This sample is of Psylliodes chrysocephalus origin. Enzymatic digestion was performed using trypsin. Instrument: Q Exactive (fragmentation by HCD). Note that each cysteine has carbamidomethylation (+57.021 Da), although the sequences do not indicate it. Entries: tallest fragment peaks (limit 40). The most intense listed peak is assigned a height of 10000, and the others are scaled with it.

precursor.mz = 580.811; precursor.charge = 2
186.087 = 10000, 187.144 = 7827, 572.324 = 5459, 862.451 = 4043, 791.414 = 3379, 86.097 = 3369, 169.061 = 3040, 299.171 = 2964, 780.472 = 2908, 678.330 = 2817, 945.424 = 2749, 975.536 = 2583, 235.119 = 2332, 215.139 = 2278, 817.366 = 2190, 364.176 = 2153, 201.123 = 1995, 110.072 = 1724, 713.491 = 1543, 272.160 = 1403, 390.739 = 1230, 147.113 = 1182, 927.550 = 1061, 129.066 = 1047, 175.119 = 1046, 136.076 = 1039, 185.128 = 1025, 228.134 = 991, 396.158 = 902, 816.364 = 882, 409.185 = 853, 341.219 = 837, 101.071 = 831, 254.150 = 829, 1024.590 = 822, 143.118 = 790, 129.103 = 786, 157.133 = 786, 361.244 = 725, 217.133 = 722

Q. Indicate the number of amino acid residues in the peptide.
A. Residues: 11.

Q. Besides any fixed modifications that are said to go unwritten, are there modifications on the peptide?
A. The answer is no.

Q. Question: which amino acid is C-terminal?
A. That is lysine (K).

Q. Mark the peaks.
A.
147.113  y1 +K
361.244  y3 +TL
678.330  y6 +SDD
791.414  y7 +L
862.451  y8 +A
975.536  y9 +L
186.087  b2 +GQ
299.171  b3 +L
129.103  y1-18
169.061  b2-17
157.133  internal LA-28
185.128  internal LA
187.144  internal TL-28
201.123  internal LS
215.139  internal TL
254.150  internal ALS-18
272.160  internal ALS
86.097  Imm-L/I
101.071  Imm-Q

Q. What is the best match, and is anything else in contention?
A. GQLALSDDTLK
Confidence in the match: firm
Other contenders: none close

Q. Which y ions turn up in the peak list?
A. y1, y3, y6, y7, y8 and y9.

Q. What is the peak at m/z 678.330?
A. Ion: y6. m/z: 678.330. Corresponds to the last 6 residues (SDDTLK), charge 1+.

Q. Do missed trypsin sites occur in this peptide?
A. No.